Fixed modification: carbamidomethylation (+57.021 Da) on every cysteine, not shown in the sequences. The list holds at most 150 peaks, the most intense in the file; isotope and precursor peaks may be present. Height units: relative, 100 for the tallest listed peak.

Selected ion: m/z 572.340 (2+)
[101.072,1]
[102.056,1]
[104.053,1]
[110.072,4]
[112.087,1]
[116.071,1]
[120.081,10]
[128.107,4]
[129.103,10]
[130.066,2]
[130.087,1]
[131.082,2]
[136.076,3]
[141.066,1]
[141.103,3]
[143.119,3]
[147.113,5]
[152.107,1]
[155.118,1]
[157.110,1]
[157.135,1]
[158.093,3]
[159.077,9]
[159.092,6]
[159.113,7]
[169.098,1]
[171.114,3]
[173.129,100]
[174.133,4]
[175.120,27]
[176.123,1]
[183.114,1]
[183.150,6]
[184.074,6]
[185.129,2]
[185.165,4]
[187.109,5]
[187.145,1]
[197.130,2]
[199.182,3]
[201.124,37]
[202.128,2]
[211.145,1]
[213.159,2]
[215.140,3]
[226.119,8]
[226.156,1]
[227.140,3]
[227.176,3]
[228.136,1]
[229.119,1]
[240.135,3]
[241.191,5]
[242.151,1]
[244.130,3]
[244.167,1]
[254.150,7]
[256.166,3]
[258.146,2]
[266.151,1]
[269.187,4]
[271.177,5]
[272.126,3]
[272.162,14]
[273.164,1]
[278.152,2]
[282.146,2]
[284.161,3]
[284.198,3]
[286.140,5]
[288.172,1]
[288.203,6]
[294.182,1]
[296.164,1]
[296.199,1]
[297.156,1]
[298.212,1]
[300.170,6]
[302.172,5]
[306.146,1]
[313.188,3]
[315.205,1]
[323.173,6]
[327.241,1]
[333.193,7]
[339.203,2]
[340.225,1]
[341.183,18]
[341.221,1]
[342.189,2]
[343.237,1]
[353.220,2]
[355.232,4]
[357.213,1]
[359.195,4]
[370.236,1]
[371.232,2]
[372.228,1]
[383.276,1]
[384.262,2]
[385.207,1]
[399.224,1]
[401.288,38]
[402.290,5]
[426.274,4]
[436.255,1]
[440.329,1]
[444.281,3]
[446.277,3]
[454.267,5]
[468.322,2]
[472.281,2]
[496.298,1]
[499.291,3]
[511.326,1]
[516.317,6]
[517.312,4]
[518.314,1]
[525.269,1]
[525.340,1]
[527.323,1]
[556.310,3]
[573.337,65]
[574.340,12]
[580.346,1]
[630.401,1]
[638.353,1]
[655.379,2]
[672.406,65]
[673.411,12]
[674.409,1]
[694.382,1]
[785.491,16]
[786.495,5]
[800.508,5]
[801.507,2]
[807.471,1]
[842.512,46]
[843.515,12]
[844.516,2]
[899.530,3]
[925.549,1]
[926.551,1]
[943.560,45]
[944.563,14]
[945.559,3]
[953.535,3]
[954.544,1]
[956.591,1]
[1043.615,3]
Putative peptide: SLTGLVGDLLR, probability 0.99
Modifications: none
Elemental formula: C50H90N14O16
Calculated mass: 1142.6659 Da
Bond coverage: 8 of 10
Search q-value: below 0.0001
Measured neutral mass: 1142.665 Da
Residues whose order the peaks leave open: S1-L2, V6-G7
Ions assigned: y_1 (175.120), y_2 (288.203), y_3 (401.288), y_4 (516.317), y_6 (672.406), y_7 (785.491), y_8 (842.512), y_9 (943.560), b_2 (201.124), b_3 (302.172), b_4 (359.195), b_5 (472.281), y_1-H2O (157.110), y_1-NH3 (158.093), y_2-NH3 (271.177), y_3-H2O (383.276), y_3-NH3 (384.262), y_4-NH3 (499.291), y_5-NH3 (556.310), y_6-NH3 (655.379), y_9-H2O (925.549), b_2-H2O (183.114), b_3-H2O (284.161), b_4-H2O (341.183), b_5-H2O (454.267), a_2 (173.129), a_5 (444.281), int TG-CO (131.082), int TG-H2O (141.066), int GL-CO (143.119), int TG (159.077), int GL (171.114), int LV-CO (185.165), int LT-CO (187.145), int LT-H2O (197.130), int LL-CO (199.182), int LV (213.159), int LT (215.140), int LL (227.176), int DL (229.119), int LTG-H2O (254.150), int VGD (272.126), int LTG (272.162), int GDL (286.140), int TGLV (371.232), int LVGD (385.207), int GDLL (399.224), R-NH3 immonium (112.087), a_2 isotope (174.133), y_1 isotope (176.123), b_2 isotope (202.128), int LTG isotope (273.164), b_4-H2O isotope (342.189), y_3 isotope (402.290), y_6 isotope (673.411), y_6 2nd isotope (674.409), y_7 isotope (786.495), y_8 isotope (843.515), y_8 2nd isotope (844.516), y_9-H2O isotope (926.551), y_9 isotope (944.563), y_9 2nd isotope (945.559)

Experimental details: In terms of species, the sample is from Neurospora crassa. Recorded for this sample: strain: FGSC 2489; genotype: wild type; medium: Vogel's salts, pre-grown on 2% sucrose; treatment: D-xylose; dose: 2 mM; time: 2 minute. Protein digestion was performed with trypsin. Instrument = Q Exactive.